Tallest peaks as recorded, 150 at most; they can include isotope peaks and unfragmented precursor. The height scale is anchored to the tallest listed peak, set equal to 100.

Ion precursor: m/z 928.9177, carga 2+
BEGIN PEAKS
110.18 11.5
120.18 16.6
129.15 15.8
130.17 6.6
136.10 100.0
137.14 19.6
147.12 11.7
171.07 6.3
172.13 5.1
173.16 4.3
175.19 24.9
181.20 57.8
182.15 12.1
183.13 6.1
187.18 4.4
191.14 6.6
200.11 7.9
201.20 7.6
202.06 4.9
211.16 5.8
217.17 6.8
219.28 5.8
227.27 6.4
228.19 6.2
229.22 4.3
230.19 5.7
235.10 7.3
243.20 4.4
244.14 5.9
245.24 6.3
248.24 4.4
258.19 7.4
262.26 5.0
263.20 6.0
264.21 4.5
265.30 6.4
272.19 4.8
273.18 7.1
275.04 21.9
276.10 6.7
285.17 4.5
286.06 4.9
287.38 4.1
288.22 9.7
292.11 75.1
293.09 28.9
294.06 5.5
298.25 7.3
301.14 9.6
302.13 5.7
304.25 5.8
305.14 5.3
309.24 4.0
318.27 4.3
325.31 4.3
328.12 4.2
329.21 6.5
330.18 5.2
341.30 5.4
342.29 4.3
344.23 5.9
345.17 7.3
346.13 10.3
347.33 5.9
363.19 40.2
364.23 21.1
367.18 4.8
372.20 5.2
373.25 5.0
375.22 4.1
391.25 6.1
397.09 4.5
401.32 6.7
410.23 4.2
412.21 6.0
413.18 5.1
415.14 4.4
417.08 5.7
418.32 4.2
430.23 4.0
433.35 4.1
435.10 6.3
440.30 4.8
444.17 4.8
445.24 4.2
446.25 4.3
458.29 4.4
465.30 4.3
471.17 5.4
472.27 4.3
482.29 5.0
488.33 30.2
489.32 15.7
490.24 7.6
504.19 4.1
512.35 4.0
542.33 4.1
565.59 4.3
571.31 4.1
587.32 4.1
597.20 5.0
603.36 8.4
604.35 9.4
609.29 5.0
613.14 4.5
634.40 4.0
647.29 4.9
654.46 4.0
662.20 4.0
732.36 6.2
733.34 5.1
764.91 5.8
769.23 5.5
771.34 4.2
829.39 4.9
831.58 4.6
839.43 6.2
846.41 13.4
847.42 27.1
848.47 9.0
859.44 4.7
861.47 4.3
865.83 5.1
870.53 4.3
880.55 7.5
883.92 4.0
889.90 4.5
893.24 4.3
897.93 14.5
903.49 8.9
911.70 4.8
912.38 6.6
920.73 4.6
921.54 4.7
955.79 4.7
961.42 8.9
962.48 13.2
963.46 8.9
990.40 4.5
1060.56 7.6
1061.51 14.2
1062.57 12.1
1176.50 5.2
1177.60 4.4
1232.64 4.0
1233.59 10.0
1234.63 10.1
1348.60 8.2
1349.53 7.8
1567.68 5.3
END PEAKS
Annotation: y1 +R = 175.19, y2 +L = 288.22, y3 +L = 401.32, y4 +S = 488.33, y5 +D = 603.36, y6 +E = 732.36, y7 +N = 846.41, y8 +D = 961.42, y9 +V = 1060.56, y11 +GD = 1232.64, y15²⁺ = 847.42, b2 +YQ = 292.11, b3 +A = 363.19, y7-NH3 = 829.39, b2-NH3 = 275.04, b3-H2O = 345.17, b3-NH3 = 346.13, a4 = 482.29, imm F = 120.18
Peptide matches:
1) YQAFDGDVDNEDSLLR (0.99)
Chemical formula: C79H117N21O31; Share of listed intensity explained: 25%

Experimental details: The analysed material came from Salmonella phage SPN3US. The sample was digested using trypsin. Spectra from Orbitrap Fusion Lumos. Low-resolution MS/MS; allow 0.5 m/z on fragment masses.